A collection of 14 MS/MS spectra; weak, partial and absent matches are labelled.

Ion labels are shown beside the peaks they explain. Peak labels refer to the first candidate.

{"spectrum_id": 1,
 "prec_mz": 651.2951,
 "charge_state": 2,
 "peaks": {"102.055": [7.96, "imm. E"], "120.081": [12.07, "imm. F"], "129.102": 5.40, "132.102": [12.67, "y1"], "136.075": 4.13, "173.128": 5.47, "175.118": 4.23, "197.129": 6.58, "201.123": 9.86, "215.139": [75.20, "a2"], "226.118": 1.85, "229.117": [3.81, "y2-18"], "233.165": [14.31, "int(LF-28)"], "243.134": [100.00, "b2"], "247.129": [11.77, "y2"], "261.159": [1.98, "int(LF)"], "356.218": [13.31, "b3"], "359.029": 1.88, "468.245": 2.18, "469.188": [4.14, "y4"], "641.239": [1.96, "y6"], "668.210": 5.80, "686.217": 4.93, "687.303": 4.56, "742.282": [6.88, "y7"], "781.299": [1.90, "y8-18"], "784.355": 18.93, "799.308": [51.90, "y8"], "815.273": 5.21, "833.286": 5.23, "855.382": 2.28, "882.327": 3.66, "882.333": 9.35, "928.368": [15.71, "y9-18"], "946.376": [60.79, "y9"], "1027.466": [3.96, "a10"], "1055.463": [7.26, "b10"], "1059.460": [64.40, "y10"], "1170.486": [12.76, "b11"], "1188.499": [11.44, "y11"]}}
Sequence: LELFGTGDAEDL with a sodium ion in place of a proton (+21.982 Da); the site is not settled - 90%

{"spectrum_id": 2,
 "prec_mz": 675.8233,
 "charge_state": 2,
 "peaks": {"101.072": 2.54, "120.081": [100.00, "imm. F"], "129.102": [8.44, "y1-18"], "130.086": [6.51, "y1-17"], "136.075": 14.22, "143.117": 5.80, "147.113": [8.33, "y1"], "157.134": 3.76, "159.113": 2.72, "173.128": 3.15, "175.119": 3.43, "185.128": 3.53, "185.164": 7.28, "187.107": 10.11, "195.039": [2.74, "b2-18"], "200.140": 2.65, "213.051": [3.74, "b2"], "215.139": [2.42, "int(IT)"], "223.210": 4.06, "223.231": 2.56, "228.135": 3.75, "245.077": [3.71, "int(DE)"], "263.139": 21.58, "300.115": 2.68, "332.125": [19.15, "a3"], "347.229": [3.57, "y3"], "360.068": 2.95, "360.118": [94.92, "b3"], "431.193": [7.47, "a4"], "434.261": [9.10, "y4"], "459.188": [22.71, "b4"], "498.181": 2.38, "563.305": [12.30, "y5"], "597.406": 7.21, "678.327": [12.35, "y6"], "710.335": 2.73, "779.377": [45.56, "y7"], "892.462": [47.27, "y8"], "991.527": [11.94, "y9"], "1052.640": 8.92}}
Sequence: DN[Ammonia-loss]FVITDESTVK - 75%

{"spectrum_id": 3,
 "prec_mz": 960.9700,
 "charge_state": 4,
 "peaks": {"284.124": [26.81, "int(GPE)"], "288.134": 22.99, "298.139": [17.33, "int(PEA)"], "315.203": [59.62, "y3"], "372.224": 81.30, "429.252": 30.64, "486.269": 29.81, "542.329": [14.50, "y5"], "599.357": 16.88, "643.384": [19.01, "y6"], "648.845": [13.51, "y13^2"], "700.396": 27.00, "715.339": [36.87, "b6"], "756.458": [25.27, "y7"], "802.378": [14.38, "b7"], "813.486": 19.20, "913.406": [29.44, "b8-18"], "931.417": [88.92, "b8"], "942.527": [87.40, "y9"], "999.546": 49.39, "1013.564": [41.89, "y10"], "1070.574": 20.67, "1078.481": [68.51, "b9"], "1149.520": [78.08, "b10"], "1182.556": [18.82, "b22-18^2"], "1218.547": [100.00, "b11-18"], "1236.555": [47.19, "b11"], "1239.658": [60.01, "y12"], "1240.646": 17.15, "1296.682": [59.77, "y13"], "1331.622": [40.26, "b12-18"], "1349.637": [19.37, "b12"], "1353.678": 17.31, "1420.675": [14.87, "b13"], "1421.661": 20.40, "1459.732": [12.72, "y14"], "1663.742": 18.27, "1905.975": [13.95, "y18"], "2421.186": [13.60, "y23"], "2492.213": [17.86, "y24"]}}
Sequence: HIATYESEFASLAGDASK[Carbamidomethyl]PYSVYGPEAGELTLNPAK - 50% / HIATYESEFASLAGD[Carbamidomethyl]ASKPYSVYGPEAGELTLNPAK - 20%
These differ only in where the modification sits.

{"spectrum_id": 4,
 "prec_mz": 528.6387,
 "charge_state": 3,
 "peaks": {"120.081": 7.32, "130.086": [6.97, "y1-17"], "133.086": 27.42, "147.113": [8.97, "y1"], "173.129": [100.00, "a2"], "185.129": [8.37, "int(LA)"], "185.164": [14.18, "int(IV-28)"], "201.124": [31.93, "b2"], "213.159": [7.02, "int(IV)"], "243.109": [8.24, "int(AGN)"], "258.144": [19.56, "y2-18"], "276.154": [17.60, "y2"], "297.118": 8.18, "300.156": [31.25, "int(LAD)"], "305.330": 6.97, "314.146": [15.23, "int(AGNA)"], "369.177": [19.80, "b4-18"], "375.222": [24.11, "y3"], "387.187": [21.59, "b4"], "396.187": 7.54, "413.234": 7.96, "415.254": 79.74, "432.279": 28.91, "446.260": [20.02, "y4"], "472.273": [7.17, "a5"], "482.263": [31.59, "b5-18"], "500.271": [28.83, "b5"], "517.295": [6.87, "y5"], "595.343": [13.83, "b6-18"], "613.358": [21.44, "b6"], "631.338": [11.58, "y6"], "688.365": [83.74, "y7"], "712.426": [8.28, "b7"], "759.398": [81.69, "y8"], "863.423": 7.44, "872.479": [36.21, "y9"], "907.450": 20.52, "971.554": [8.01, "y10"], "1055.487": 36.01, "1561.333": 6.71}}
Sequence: SLADLIVLAGNAAVEK - 99%
PTMs: none
Formula: C70H122N18O23
Residues whose order the peaks leave open: S1-L2, A3-D4

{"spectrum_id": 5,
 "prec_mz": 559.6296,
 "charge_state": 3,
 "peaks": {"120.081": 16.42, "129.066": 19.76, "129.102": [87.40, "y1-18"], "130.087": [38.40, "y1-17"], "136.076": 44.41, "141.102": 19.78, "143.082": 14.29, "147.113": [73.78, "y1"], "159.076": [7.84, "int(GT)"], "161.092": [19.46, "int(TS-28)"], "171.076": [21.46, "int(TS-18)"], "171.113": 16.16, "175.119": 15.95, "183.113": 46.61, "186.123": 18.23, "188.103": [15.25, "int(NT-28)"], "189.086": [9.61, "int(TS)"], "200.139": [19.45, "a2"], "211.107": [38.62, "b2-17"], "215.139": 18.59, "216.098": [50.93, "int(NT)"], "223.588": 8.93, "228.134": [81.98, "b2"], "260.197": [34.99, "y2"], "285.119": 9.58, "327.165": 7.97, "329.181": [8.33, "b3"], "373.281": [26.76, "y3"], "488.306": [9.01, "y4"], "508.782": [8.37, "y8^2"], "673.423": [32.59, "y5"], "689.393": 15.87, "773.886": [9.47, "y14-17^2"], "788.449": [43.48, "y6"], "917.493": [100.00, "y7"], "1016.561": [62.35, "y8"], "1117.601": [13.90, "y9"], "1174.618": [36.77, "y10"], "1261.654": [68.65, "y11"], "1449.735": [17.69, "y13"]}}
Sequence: INTSSGTVEDK[Carbamidomethyl]DILK - 85%
PTMs: carbamidomethylation on K11
Formula: C70H121N19O28
Residues whose order the peaks leave open: I1-N2

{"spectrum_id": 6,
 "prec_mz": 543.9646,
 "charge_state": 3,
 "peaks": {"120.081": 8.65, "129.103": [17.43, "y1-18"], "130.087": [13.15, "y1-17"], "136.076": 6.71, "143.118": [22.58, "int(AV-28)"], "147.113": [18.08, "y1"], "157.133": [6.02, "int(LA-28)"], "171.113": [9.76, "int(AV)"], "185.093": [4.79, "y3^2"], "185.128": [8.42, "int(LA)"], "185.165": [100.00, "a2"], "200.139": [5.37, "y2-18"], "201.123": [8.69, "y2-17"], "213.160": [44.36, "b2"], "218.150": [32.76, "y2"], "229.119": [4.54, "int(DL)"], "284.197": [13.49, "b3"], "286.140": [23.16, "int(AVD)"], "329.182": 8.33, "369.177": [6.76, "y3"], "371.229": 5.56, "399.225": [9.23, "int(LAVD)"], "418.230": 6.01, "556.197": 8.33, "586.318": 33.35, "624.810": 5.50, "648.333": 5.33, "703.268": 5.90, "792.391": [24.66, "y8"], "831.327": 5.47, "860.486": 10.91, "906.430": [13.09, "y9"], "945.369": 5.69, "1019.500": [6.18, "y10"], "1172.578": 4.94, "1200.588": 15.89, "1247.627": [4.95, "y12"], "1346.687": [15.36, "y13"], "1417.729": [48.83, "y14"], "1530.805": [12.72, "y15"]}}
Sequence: VLAVDLLNPSPAAEAK with a sodium ion in place of a proton (+21.982 Da) (unlocalised) - 90%

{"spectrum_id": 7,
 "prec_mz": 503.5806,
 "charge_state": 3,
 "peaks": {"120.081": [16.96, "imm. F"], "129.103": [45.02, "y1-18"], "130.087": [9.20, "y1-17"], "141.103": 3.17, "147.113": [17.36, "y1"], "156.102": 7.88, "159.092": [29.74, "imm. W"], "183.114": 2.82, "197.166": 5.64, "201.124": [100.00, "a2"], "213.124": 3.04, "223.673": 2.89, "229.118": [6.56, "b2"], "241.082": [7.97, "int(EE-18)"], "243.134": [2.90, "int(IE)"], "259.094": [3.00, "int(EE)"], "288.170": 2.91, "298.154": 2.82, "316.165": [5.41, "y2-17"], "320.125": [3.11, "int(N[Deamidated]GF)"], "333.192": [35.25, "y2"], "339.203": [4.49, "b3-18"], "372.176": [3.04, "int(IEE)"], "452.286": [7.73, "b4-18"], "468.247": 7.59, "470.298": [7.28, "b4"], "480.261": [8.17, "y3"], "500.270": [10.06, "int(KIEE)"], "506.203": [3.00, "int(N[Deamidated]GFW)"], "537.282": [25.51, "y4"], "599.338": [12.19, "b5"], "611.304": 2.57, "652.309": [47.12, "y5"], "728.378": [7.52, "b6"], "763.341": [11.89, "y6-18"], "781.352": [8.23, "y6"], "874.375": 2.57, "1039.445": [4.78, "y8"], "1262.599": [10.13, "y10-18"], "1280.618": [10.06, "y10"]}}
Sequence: DIKIEEEN[Deamidated]GFWK - 99%
PTMs: deamidation on N8
Formula: C69H101N15O23
Residues whose order the peaks leave open: D1-I2, K3-I4

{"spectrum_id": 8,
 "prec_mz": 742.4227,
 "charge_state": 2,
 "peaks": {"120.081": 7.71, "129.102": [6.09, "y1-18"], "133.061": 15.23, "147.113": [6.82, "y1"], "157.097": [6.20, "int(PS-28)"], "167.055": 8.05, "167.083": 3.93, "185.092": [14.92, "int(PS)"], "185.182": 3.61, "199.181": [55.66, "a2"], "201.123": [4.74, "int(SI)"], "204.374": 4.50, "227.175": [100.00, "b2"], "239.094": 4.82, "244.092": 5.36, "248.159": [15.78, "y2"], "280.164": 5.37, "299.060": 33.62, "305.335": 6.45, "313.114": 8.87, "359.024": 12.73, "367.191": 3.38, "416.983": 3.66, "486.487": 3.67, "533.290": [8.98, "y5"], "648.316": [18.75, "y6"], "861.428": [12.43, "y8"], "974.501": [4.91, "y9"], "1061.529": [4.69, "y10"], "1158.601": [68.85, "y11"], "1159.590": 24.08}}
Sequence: LLVPSINVN[Deamidated]DAVTK - 98%
PTMs: deamidation on N9
Formula: C66H114N16O22
Residues whose order the peaks leave open: N7-V8, D10-V12

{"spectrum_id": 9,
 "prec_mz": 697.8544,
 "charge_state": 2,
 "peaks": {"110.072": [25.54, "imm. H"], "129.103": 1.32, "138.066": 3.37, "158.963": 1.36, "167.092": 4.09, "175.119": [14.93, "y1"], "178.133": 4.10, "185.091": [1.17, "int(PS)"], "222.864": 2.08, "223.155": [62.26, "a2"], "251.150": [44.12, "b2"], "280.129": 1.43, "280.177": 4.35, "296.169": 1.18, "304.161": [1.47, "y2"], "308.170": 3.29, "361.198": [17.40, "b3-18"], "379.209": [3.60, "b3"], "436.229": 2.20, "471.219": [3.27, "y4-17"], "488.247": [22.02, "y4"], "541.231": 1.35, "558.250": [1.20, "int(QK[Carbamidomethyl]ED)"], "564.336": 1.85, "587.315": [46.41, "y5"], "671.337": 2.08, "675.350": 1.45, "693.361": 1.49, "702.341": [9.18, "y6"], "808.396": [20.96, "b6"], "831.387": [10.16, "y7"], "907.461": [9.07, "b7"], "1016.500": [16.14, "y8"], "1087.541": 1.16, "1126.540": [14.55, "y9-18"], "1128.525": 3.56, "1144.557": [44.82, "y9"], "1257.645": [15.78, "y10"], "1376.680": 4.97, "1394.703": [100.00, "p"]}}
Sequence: HIQK[Carbamidomethyl]EDVPSER - 75%

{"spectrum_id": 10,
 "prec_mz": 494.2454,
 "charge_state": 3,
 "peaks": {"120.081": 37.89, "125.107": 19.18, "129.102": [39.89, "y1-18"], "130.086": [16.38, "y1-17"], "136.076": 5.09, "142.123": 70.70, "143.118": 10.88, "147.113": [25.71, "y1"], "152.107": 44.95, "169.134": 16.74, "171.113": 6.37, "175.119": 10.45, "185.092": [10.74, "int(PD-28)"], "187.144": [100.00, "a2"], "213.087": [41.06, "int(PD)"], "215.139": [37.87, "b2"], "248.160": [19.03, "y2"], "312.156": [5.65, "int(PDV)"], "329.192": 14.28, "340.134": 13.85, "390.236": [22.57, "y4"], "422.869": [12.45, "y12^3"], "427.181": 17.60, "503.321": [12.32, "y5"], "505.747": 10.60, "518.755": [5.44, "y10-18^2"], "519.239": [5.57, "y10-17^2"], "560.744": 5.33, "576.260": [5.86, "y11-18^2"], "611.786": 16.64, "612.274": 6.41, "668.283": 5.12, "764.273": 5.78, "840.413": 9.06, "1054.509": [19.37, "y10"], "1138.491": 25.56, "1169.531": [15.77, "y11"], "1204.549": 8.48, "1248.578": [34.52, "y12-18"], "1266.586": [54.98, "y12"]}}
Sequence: LTPDVDALDIAATK plus a calcium ion in place of two protons (+37.947 Da), site not determined - 90%

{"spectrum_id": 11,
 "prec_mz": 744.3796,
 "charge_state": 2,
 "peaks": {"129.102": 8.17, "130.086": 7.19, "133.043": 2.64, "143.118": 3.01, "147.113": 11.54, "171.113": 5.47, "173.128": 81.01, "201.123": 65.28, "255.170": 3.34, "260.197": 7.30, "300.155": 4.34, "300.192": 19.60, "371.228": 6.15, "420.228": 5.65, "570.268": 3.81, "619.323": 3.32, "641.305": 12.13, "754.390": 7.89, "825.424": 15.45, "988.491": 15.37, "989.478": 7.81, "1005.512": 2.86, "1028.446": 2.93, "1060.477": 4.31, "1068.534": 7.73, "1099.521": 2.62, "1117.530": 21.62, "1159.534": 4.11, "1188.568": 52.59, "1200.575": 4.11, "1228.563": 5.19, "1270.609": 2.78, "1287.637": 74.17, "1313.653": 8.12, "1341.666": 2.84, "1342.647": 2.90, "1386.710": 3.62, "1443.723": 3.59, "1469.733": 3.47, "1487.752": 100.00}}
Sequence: no reliable match

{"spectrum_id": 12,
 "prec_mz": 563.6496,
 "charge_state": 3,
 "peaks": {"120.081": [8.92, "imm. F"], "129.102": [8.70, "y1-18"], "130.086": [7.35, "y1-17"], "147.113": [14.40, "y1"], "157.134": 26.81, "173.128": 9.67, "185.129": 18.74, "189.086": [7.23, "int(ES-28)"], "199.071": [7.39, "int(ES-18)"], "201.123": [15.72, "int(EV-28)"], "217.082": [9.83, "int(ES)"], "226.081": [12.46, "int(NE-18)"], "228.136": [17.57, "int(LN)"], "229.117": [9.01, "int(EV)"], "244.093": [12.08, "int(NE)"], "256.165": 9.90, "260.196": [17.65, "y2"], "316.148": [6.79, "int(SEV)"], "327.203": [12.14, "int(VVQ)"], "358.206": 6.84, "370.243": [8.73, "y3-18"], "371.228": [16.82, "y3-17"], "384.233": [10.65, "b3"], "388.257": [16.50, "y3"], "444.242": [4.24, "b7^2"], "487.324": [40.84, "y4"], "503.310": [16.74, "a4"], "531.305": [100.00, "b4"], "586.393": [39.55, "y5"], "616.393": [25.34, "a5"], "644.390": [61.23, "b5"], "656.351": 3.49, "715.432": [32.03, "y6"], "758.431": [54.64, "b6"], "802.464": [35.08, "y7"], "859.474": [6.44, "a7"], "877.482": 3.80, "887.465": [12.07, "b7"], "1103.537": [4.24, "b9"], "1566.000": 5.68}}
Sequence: [Carbamidomethyl]-RLGFLNESEVVQLK - 65%

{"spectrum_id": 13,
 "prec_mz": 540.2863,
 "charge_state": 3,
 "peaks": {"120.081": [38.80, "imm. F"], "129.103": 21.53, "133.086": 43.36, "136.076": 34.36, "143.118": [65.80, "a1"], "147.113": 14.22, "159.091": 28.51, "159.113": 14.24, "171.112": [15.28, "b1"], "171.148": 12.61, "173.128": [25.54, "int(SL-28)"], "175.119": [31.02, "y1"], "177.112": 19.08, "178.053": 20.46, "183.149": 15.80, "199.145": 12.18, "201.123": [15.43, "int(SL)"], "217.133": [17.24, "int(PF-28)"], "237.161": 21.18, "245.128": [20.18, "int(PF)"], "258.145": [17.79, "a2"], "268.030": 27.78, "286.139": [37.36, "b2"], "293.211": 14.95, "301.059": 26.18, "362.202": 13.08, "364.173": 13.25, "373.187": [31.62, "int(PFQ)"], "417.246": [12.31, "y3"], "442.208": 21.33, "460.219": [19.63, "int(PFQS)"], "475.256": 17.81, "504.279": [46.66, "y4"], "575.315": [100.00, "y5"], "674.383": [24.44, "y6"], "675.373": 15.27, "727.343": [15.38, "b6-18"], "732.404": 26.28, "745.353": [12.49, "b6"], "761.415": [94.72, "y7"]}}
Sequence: [Carbamidomethyl]-LDPFQSLSVASIER - 85%
PTMs: carbamidomethylation on the N-terminus
Formula: C71H115N19O24
Residues whose order the peaks leave open: P3-S6, I12-E13

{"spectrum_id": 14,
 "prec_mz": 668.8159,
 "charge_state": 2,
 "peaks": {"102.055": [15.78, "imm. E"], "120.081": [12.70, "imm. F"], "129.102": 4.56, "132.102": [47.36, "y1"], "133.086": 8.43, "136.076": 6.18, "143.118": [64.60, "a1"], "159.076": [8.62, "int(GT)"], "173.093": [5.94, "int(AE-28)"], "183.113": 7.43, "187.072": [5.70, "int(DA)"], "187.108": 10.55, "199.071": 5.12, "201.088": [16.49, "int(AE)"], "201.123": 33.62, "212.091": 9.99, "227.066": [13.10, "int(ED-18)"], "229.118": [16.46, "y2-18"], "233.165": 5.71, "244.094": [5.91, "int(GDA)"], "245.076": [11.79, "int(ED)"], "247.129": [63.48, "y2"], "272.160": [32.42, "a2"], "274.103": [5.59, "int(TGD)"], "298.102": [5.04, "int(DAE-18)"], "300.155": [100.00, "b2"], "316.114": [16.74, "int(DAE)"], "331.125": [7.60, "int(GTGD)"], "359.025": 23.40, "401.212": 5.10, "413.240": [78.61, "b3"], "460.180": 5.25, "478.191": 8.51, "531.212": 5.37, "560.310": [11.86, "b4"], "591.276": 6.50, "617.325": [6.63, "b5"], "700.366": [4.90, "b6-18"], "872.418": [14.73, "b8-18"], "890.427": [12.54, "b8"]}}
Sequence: [Carbamidomethyl]-LELFGTGDAEDL - 70%

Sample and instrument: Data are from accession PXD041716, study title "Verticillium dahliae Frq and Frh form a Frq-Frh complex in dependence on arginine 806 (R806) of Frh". The sample analysed here came from Verticillium dahliae JR2. The proteins were cleaved with trypsin. The spectra were recorded on Q Exactive HF. Processing: isotope clusters collapsed and converted to charge 1; other peaks left as measured.